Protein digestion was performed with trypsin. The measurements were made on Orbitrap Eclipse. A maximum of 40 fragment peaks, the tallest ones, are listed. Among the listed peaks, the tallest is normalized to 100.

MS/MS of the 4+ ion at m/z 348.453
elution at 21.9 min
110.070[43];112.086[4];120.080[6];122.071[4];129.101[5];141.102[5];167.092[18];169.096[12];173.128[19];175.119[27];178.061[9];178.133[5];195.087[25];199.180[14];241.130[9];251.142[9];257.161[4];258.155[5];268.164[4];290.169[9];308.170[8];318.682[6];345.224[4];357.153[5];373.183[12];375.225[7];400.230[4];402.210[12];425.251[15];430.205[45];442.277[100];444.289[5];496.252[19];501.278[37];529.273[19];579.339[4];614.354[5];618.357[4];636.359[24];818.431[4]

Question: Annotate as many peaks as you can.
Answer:
| m/z | ion |
|---|---|
| 175.119 | y1 +R |
| 345.224 | y3 +AV |
| 442.277 | y4 +P |
| 579.339 | y5 +H |
| 290.169 | y5²⁺ |
| 636.359 | y6 +G |
| 318.682 | y6²⁺ |
| 375.225 | y7²⁺ +I |
| 258.155 | b2 +TR |
| 373.183 | b3 +D |
| 430.205 | b4 +G |
| 529.273 | b5 +V |
| 257.161 | y2-NH3 |
| 425.251 | y4-NH3 |
| 241.130 | b2-NH3 |
| 402.210 | a4 |
| 501.278 | a5 |
| 141.102 | int PA-CO |
| 167.092 | int GH-CO |
| 169.096 | int PA |
| 195.087 | int GH |
| 268.164 | int PAV |
| 308.170 | int IGH |
| 110.070 | H immonium |
| 112.086 | R-NH3 immonium |

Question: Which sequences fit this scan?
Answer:
1) TRDGVLIGHPAVR - confident, 99%

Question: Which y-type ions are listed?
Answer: y1, y3, y4, y5, y6 and y7.

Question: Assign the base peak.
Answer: What appears at m/z 442.277 is y4, namely the last 4 residues (PAVR), charge 1+.

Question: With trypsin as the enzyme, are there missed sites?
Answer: Count: 1. Location: after R2.

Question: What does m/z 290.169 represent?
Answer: The ion observed at m/z 290.169 is y5²⁺. It represents the last 5 residues (HPAVR), charge 2+.